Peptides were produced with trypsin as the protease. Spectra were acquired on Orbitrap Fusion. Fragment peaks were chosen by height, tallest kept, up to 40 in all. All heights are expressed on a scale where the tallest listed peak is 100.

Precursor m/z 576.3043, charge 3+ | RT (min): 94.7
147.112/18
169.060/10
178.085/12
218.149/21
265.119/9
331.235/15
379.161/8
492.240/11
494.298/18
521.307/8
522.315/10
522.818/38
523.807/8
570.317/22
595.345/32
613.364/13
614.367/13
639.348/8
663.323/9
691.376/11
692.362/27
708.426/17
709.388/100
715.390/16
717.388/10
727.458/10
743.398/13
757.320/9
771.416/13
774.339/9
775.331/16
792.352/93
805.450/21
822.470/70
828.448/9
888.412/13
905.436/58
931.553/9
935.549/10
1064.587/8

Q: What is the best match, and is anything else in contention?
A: ANGKYEEILNTYIAK - 99%

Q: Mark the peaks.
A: 709.388: y6 | 792.352: b7 | 822.470: y7 | 905.436: b8 | 595.345: y5 | 692.362: y6-17 | 805.450: y7-17 | 218.149: y2 | 494.298: y4 | 147.112: y1 | 775.331: b7-17 | 331.235: y3 | 771.416: y13(2+) | 888.412: b8-17 | 691.376: y6-18 | 169.060: b2-17 | 935.549: y8 | 828.448: y14(2+) | 265.119: internal TY | 774.339: b7-18 | 523.807: y9-18(2+) | 379.161: internal NTY | 1064.587: y9

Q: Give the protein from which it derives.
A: Polar amino acid transport system substrate-binding protein (ABID13_005175, A0ABV2G5K5, Enterocloster citroniae), residues 268 to 282 (shared; other genes: 1).

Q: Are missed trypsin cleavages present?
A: The sequence shows 1: after K4.